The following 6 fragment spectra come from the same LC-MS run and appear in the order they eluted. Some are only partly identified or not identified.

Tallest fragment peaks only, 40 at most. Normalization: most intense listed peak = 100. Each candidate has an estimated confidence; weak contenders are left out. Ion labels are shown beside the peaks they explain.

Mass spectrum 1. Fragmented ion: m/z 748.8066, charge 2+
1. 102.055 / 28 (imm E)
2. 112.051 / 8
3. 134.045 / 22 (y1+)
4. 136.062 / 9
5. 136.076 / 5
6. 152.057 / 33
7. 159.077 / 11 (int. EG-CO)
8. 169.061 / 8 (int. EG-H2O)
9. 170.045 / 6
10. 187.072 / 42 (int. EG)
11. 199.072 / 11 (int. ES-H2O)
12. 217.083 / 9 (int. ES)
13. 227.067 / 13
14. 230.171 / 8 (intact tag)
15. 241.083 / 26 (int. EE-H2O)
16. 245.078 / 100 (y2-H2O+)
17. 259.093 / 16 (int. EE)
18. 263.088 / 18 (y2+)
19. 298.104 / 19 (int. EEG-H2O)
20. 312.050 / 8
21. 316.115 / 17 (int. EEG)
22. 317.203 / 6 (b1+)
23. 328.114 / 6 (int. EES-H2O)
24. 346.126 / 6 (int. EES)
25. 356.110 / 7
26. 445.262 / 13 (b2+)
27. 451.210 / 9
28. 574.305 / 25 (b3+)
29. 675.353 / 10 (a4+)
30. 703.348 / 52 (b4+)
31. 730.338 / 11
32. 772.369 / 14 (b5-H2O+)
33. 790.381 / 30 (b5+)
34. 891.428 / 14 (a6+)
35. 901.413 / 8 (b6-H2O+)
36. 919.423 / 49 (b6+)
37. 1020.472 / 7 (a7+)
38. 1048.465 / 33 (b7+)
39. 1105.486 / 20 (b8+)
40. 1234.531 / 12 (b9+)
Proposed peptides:
- (+229.16)-SQEESEEGEED, 99%

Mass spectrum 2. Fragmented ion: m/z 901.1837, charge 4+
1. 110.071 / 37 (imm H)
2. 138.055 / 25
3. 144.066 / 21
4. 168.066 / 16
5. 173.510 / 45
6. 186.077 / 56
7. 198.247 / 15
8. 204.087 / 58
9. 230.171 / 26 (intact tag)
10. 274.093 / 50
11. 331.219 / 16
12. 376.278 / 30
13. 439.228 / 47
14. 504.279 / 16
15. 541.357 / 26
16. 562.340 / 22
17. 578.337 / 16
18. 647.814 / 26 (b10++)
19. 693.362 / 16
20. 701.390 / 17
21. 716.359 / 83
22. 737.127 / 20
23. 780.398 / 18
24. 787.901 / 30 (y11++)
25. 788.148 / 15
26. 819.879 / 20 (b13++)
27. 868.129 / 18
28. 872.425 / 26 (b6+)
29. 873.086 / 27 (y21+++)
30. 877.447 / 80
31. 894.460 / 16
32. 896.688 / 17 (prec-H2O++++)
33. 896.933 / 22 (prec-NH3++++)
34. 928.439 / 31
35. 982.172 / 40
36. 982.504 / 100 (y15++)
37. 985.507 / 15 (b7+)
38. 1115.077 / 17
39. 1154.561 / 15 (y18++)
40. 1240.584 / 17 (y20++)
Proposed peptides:
- (+229.16)-APSEEELHGDQTDFGQGSQSPQ(+0.98)K(+229.16)QEEQR, 15%
- (+229.16)-APSEEELHGDQTDFGQGSQSPQK(+229.16)Q(+0.98)EEQR, 15%
- (+229.16)-APSEEELHGDQTDFGQGSQ(+0.98)SPQK(+229.16)QEEQR, 10%
- (+229.16)-APSEEELHGDQTDFGQGSQSPQK(+229.16)QEEQ(+0.98)R, 10%
The doubt is over which residue is modified.

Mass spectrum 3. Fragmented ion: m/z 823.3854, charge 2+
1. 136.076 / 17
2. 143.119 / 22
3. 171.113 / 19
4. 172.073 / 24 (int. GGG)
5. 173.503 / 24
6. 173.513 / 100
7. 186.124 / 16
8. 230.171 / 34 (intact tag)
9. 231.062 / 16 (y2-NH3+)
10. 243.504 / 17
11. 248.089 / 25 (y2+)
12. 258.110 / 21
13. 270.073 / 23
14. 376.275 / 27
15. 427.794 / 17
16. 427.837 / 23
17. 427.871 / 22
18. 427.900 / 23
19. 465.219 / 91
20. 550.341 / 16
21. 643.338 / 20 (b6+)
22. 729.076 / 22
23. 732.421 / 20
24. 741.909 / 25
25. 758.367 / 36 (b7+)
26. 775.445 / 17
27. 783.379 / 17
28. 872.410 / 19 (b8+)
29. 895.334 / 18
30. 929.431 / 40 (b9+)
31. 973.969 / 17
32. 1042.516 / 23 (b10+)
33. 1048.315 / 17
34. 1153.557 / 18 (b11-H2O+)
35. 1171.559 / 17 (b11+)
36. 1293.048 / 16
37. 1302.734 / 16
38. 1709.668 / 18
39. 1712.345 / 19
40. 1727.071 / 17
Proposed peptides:
- (+229.16)-GGGGGQDNGLEGLGND, 90%

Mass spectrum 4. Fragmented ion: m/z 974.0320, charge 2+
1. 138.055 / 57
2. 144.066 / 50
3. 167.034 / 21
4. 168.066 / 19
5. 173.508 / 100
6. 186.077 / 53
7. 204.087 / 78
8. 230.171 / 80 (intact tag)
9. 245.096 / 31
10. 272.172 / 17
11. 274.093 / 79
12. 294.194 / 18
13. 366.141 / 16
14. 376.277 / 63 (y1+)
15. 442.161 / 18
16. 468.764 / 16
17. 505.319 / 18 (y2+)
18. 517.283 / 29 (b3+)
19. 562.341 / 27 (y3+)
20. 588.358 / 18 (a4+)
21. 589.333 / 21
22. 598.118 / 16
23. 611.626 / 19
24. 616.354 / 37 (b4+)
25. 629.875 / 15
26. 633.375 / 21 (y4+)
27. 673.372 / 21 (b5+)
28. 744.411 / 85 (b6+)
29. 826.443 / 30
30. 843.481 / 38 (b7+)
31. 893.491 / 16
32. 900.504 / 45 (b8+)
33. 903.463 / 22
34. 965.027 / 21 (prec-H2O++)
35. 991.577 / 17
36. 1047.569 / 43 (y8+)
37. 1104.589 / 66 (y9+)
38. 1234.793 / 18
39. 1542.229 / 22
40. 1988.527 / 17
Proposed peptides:
- (+229.16)-TGEVGAVGPP(+15.99)GFAGEK(+229.16), 70%

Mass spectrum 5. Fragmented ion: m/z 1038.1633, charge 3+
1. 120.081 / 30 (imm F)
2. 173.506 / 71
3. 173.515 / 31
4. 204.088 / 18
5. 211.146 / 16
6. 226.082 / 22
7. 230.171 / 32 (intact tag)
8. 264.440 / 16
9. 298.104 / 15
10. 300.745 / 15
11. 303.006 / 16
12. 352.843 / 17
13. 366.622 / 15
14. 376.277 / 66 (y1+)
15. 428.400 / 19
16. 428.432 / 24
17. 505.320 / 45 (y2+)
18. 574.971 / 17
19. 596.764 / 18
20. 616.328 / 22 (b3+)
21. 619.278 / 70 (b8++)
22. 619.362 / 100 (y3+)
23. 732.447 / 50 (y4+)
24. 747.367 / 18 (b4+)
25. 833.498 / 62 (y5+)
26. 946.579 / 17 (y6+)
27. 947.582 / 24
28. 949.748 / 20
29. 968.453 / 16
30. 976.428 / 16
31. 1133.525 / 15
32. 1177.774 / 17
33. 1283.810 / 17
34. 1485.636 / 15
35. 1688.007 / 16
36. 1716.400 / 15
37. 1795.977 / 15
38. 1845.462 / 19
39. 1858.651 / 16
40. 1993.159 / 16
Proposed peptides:
- (+229.16)-RDN(+0.98)MNDNFLEGEEENELTLNEK(+229.16), 80%
- (+229.16)-R(+0.98)DNMNDNFLEGEEENELTLNEK(+229.16), 10%
The doubt is over which residue is modified.

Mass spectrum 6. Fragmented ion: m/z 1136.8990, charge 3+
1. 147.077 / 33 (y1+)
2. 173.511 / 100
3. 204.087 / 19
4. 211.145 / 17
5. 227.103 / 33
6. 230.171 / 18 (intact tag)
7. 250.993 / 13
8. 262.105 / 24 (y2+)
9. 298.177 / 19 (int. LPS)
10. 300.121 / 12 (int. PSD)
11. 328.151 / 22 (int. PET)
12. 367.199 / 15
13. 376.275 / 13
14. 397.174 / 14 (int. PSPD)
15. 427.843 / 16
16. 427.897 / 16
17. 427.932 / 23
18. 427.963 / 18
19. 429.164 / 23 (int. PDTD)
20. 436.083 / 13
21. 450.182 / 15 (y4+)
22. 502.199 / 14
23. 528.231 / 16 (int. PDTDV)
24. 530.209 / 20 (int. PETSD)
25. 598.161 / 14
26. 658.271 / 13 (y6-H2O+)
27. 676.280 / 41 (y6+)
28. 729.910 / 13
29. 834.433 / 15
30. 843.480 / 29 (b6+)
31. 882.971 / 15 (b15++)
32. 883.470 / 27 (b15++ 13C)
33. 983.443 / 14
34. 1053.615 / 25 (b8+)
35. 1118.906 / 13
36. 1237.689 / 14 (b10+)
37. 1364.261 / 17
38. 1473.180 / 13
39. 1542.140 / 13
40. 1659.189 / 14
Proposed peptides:
- SPSDVK(+229.16)PLPSPDTDVPLSSVEIENPETSDQ, 90%

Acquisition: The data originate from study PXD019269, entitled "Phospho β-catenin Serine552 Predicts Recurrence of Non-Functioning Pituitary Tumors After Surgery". The sample comes from Homo sapiens. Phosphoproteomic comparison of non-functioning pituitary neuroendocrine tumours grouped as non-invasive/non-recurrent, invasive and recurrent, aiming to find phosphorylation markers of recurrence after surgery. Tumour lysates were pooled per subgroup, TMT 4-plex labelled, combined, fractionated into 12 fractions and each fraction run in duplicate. The sample: material: pituitary tumour tissue; clinical group: non-functioning pituitary tumour; extract: TiO2 phosphopeptide enrichment; tmt channels: non-invasive/non-recurrent (126), invasive (127, 129), recurrent (130); fraction: bRPLC fraction 5. Digestion protease: trypsin. Peptides were fragmented with HCD and the spectra were recorded on LTQ Orbitrap.